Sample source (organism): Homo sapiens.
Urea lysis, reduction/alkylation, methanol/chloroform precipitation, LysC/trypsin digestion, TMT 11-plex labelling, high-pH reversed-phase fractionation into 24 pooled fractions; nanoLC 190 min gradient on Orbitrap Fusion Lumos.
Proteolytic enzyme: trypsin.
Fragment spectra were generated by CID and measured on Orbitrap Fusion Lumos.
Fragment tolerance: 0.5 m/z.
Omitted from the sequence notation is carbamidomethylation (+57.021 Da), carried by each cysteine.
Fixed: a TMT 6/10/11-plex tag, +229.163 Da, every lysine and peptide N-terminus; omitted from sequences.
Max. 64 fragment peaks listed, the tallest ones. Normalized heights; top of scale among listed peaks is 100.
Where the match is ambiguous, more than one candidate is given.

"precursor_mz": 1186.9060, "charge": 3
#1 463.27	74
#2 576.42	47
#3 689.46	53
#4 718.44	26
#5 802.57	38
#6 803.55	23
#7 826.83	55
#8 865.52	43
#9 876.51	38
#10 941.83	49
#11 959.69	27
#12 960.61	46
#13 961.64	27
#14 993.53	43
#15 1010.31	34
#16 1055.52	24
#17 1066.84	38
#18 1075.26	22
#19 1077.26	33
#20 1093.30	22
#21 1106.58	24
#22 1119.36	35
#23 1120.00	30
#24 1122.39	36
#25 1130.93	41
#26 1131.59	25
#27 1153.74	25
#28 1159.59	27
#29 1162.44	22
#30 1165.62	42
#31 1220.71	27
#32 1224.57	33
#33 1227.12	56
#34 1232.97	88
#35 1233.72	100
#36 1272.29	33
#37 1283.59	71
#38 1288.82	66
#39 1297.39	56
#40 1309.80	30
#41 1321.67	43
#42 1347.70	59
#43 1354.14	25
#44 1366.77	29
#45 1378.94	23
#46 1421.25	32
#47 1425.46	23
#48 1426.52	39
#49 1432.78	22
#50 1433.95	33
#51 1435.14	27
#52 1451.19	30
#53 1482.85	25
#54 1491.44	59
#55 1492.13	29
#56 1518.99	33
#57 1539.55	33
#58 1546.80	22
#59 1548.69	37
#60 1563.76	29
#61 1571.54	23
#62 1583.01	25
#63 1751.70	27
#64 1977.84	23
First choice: AHVYCEGNDVYDVMLNQTNLQFNNNK (very likely, 90%)
PTMs: only the fixed ones
Formula: C148[13C]8H238N40[15N]2O49S2
Theoretical neutral mass: 3557.7073 Da
Error: -3.1 ppm
Explained intensity: 32%
Source protein: Poly [ADP-ribose] polymerase 2 (PARP2, Q9UGN5)
Position in protein: 105-130
Neutral mass: 3557.696 Da
Fragment matches: y4+ at 718.44, y5+ at 865.52, y6+ at 993.53, y7+ at 1106.58, y8+ at 1220.71, y9+ at 1321.67, y11+ at 1563.76, y16++ at 1093.30, b12++ at 826.83, b13+ at 1751.70, b13++ at 876.51, b14++ at 941.83, b16++ at 1055.52, b17++ at 1119.36, b19++ at 1227.12, b20++ at 1283.59, b21++ at 1347.70, b22++ at 1421.25, y10-NH3+ at 1432.78, y11-NH3+ at 1546.80, b15-H2O+ at 1977.84